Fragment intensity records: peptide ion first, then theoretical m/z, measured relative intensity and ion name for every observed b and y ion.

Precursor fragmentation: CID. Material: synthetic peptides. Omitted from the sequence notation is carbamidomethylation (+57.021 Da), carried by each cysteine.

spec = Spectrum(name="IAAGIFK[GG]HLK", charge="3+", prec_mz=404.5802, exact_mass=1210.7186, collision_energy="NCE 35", peak_mz=np.array([185.128,320.200,393.735,450.277,478.787,514.306,549.825]), int=np.array([80,10,10,10,70,999,350]), label=["b2","y4 2+","y5 2+","y6 2+","y7 2+","y8 2+","y9 2+"])

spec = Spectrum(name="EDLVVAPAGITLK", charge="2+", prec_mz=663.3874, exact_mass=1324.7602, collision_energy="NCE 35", peak_mz=np.array([245.077,358.161,361.245,457.229,531.350,541.353,556.298,627.335,699.440,770.477,869.545,965.530,968.614,1081.698]), int=np.array([50,210,50,350,20,40,330,290,629,869,999,30,180,20]), label=["b2","b3","y3","b4","y5","y11 2+","b5","b6","y7","y8","y9","b10","y10","y11"])

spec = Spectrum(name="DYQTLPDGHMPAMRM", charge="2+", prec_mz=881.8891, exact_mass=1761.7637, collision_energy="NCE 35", peak_mz=np.array([407.156,437.200,508.237,571.749,605.290,621.288,628.291,678.815,736.330,742.844,807.364,824.376,873.389,930.411,1027.448,1045.438,1142.490,1158.488,1255.541,1356.622,1457.619]), int=np.array([20,10,70,60,300,50,30,40,100,30,50,180,30,190,60,30,999,170,70,60,10]), label=["b3","y3","y4","y10 2+","y5","b5","y11 2+","y12 2+","y6","y13 2+","b14 2+","y14 2+","y7","y8","b9","y9","y10","b10","b11","y12","b13"])

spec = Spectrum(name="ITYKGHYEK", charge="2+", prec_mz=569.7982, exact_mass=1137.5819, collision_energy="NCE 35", peak_mz=np.array([215.139,276.155,432.224,439.219,462.732,496.745,506.297,513.256,563.319,576.278,633.299,700.378,761.394,863.441,924.457,992.484,1025.505]), int=np.array([111,55,28,194,805,305,222,999,250,28,694,222,333,194,583,444,83]), label=["b2","y2","b7 2+","y3","y7 2+","b8 2+","b4","y8 2+","b5","y4","y5","b6","y6","b7","y7","b8","y8"])

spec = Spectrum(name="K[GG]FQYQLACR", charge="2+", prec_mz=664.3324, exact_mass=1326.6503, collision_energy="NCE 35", peak_mz=np.array([260.139,335.150,341.171,390.214,405.201,406.187,461.743,469.729,497.261,518.272,519.271,543.263,577.277,647.329,681.336,809.394,810.393,922.478,938.451,993.515,1085.520,1153.546]), int=np.array([20,320,10,340,170,579,10,20,30,529,649,10,90,999,190,330,879,320,959,270,180,140]), label=["y4 2+","y2","b4 2+","b2","b5 2+","y3","b6 2+","y7 2+","b7 2+","b3","y4","y8 2+","b8 2+","y5","b4","b5","y6","b6","y7","b7","y8","b8"])

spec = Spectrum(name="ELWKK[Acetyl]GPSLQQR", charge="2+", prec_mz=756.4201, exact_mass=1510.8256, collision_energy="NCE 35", peak_mz=np.array([303.178,429.213,431.236,478.270,542.317,544.320,557.308,631.352,635.357,691.899,727.414,728.405,784.435,785.426,955.532,1081.604,1083.627,1209.663,1269.706,1337.721]), int=np.array([20,40,50,10,210,30,40,20,370,190,210,340,70,999,669,20,100,20,20,30]), label=["y2","b3","y3","y8 2+","y9 2+","y4","b4","y5","y10 2+","y11 2+","b5","y6","b6","y7","y8","b9","y9","b10","y10","b11"])

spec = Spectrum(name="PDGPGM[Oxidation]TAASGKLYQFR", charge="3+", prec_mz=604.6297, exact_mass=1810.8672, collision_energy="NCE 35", peak_mz=np.array([213.087,270.108,322.187,363.700,424.183,427.748,450.246,456.259,499.775,535.293,571.218,613.309,621.336,672.266,694.853,723.364,726.393,743.303,771.890,800.401,814.340,819.385,854.488,857.914,901.372,911.510,958.393,998.542,1069.579,1086.488]), int=np.array([60,30,30,30,10,20,40,40,50,70,80,170,110,20,40,80,180,30,250,999,30,20,30,480,10,30,20,40,20,20]), label=["b2","b3","y2","y5 2+","b5","y6 2+","y3","y7 2+","y8 2+","y9 2+","b6","y4","y11 2+","b7","y12 2+","y13 2+","y5","b8","y14 2+","y15 2+","b9","b16 2+","y6","y16 2+","b10","y7","b11","y8","y9","b12"])

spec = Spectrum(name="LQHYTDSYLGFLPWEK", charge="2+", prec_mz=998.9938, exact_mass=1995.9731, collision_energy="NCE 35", peak_mz=np.array([379.209,462.235,542.272,559.287,643.320,672.372,758.347,819.440,845.379,876.461,878.422,925.941,942.452,989.545,1008.442,1121.526,1152.609,1178.548,1239.641,1325.616,1354.668,1438.700,1455.715,1618.779,1721.832,1755.838]), int=np.array([60,30,60,470,30,160,90,50,30,230,999,20,10,120,60,170,60,50,160,210,90,460,240,130,20,40]), label=["b3","y3","b4","y4","b5","y5","b6","y6","b7","y7","y14 2+","b15 2+","y15 2+","y8","b8","b9","y9","b10","y10","b11","y11","b12","y12","y13","b14","y14"])

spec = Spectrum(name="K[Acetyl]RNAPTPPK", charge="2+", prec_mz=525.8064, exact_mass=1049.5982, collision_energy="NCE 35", peak_mz=np.array([244.166,341.218,355.701,404.227,441.257,442.266,452.754,512.294,539.319,609.347,610.356,710.394,724.399,807.447]), int=np.array([160,719,20,50,20,20,40,100,20,20,20,999,20,10]), label=["y2","y3","b6 2+","b7 2+","b3","y4","b8 2+","b4","y5","b5","y6","b6","y7","b7"])